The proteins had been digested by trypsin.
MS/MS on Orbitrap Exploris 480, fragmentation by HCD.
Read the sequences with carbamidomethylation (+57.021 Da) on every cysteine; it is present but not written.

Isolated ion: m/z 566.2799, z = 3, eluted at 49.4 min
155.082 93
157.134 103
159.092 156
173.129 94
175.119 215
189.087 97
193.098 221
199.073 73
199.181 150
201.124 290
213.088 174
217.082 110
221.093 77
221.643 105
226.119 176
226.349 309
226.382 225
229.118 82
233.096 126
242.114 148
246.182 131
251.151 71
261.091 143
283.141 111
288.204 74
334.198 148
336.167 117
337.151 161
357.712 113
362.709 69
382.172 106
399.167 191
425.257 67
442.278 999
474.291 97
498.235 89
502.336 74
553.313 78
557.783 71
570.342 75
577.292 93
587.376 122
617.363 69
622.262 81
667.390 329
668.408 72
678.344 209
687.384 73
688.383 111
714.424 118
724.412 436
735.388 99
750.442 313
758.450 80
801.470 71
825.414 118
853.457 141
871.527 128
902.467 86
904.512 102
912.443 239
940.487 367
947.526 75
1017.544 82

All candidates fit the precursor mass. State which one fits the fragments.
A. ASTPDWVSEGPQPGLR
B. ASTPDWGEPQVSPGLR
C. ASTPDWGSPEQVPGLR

Best fit: A

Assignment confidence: high, 99%
Fragment matches:
159.09 → imm. W
175.12 → y1
221.64 → y4++
242.11 → b3-H2O
283.14 → GPQ internal
288.20 → y2
334.20 → y6++
362.71 → y7++
399.17 → PDW internal
442.28 → y4
498.24 → PDWV internal
553.31 → y5-NH3
570.34 → y5
667.39 → y6
724.41 → y7
853.46 → y8
940.49 → y9